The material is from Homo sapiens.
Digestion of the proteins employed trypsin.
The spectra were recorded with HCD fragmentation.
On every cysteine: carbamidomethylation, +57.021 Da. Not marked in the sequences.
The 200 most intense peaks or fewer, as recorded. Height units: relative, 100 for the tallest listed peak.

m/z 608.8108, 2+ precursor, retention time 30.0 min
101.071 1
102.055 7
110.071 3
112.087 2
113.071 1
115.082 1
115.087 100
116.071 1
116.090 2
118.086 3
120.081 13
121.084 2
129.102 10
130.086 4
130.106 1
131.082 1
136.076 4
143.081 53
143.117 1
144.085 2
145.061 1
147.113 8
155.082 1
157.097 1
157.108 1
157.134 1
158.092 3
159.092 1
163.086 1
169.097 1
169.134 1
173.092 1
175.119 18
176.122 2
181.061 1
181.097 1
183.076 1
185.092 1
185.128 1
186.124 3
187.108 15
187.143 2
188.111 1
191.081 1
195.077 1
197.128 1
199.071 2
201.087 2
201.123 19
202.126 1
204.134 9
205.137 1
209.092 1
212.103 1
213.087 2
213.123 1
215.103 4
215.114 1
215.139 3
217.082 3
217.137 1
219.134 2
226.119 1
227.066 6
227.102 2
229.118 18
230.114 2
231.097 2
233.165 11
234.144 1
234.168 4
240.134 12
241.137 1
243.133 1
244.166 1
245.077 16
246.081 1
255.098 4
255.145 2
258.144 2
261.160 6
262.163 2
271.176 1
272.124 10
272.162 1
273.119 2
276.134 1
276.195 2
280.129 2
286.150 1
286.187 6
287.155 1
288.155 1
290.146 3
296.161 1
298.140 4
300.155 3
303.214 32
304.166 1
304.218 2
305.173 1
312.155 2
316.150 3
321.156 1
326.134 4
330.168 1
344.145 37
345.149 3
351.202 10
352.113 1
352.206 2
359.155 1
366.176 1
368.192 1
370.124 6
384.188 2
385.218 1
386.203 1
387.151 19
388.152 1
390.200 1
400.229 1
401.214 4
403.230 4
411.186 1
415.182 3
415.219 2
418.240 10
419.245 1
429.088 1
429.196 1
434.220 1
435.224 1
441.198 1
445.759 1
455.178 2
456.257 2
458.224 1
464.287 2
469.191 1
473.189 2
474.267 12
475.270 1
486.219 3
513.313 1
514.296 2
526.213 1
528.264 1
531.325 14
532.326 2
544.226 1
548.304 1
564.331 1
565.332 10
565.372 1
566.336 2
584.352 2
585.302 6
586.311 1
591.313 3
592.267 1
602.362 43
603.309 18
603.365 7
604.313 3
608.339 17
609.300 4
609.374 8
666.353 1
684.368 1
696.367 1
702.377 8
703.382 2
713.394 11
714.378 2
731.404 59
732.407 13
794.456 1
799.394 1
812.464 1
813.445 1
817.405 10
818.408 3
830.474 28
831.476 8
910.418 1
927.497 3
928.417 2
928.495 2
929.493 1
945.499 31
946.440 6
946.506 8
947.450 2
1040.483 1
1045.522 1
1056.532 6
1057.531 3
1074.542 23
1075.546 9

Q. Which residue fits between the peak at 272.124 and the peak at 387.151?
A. The spacing of 115.027 matches aspartate (D), whose residue mass is 115.027.

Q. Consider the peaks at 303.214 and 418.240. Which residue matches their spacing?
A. Delta = 115.026; match: aspartate (D) (residue mass 115.027).

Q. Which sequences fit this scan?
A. (+43.01)-VEDVEALDRK (firm)

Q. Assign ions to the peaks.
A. y1 = 147.113 | y2 = 303.214 | y3 = 418.240 | y4 = 531.325 | y5 = 602.362 | y6 = 731.404 | y7 = 830.474 | y8 = 945.499 | y9 = 1074.542 | b1 = 143.081 | b2 = 272.124 | b3 = 387.151 | b4 = 486.219 | y1-H2O = 129.102 | y1-NH3 = 130.086 | y2-NH3 = 286.187 | y3-H2O = 400.229 | y3-NH3 = 401.214 | y4-H2O = 513.313 | y4-NH3 = 514.296 | y5-H2O = 584.352 | y6-H2O = 713.394 | y6-NH3 = 714.378 | y7-H2O = 812.464 | y7-NH3 = 813.445 | y8-H2O = 927.497 | y9-H2O = 1056.532 | a1 = 115.087 | a3 = 359.155 | a4 = 458.224 | AL-CO internal = 157.134 | EA-CO internal = 173.092 | EA-H2O internal = 183.076 | AL internal = 185.128 | DV-CO internal = 187.108 | EA internal = 201.087 | VE-CO internal = 201.123 | DV internal = 215.103 | ED-CO internal = 217.082 | ED-H2O internal = 227.066 | VE internal = 229.118 | ED internal = 245.077 | VEA internal = 300.155 | EDV-H2O internal = 326.134 | EDV internal = 344.145 | LDR internal = 385.218 | DVEA internal = 415.182 | EALD internal = 429.196 | ALDR internal = 456.257 | EDVE internal = 473.189 | Imm-E = 102.055 | Imm-R-NH3 = 112.087 | a1 isotope = 116.090 | y1-H2O isotope = 130.106 | b1 isotope = 144.085 | DV-CO internal isotope = 188.111 | VE-CO internal isotope = 202.126 | ED internal isotope = 246.081 | y2 isotope = 304.218 | EDV internal isotope = 345.149 | b3 isotope = 388.152 | y3 isotope = 419.245 | y4 isotope = 532.326 | y5 isotope = 603.365 | y6 isotope = 732.407 | y7 isotope = 831.476 | y8-H2O isotope = 928.495 | y8-H2O 2nd isotope = 929.493 | y8 isotope = 946.506 | y9-H2O isotope = 1057.531 | y9 isotope = 1075.546